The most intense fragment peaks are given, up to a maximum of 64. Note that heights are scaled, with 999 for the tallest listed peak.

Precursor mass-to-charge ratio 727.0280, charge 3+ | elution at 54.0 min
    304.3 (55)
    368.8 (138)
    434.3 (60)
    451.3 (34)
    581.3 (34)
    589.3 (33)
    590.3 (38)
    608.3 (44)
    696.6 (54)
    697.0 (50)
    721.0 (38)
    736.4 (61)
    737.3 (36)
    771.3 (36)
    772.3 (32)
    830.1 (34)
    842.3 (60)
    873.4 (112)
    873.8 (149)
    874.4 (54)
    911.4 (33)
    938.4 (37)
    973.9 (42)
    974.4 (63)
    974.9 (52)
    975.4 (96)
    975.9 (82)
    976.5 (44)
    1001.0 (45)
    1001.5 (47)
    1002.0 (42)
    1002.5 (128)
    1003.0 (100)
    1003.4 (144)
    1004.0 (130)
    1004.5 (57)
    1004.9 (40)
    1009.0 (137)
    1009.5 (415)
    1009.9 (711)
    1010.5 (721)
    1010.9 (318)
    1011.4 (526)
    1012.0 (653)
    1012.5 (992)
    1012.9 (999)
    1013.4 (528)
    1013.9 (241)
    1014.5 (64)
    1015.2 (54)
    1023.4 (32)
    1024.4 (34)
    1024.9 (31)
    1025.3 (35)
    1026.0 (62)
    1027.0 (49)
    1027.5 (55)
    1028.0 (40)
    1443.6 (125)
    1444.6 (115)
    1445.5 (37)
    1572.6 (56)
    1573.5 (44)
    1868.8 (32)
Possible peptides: {"[TMTpro]-ESSYAC[Carbamidomethyl]YYDEK[TMTpro]R": "fairly confident, 90%"}
Chemical formula: C83[13C]14H145N19[15N]4O31S
Precursor mass error: +3.3 ppm
Matched intensity: 14%
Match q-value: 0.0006
Protein: Legumain (LGMN, G7MZ11)
Position in protein: 214-225
Taxon: Macaca mulatta
Observed mass: 2178.062 Da
Ions assigned:
| m/z | ion |
|---|---|
| 304.3 | y2^2+ |
| 368.8 | y3^2+ |
| 434.3 | b1 |
| 608.3 | b3 |
| 736.4 | y3 |
| 737.3 | y3 isotope |
| 771.3 | b4 |
| 830.1 | y10^2+ |
| 842.3 | b5 |
| 873.8 | y11^2+ |
| 1002.5 | b6 |
| 1003.4 | b11^2+ |
| 1443.6 | b9 |
| 1444.6 | b9 isotope |
| 1572.6 | b10 |
| 1573.5 | b10 isotope |

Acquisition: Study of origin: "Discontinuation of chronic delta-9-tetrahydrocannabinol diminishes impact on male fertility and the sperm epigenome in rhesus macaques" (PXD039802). The biological source of the sample is Macaca mulatta. Sample details: run type: fraction series; material: seminal fluid; mixed conditions: pre-THC, moderate THC, heavy THC and post-discontinuation samples plus pooled reference. Cleavage enzyme: trypsin. Data were collected on Orbitrap Fusion. Expect fragment mass errors of up to 0.5 m/z.